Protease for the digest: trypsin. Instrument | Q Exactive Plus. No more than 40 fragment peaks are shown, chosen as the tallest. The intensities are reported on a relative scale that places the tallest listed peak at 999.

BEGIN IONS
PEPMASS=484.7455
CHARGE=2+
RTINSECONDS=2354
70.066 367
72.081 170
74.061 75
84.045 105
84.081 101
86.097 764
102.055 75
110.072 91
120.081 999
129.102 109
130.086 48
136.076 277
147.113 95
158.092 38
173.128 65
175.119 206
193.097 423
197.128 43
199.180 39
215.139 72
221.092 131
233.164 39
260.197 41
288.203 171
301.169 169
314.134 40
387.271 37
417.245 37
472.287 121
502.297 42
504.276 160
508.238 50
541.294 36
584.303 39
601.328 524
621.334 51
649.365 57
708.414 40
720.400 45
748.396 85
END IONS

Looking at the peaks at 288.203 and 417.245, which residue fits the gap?
A residue mass of 129.043, that of glutamate (E), matches the observed gap of 129.042.

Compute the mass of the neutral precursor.
In daltons, 967.476, from (m/z − 1.00728) × 2.

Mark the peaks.
120.081 is imm. F, 86.097 is imm. L/I, 601.328 is y5, 193.097 is a2, 70.066 is imm. P, 136.076 is imm. Y, 175.119 is y1, 288.203 is y2, 301.169 is y5²⁺, 504.276 is y4, 221.092 is b2, 84.045 is imm. E-H2O, 748.396 is y6, 102.055 is imm. E, 314.134 is int PSE, 584.303 is y5-NH3, 158.092 is y1-NH3, 417.245 is y3

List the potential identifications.
GYFPSELR (prob. 0.99)

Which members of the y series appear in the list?
y1, y2, y3, y4, y5 and y6.

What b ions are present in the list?
b2.

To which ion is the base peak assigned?
That peak, m/z 120.081, is imm. F: the immonium ion of phenylalanine.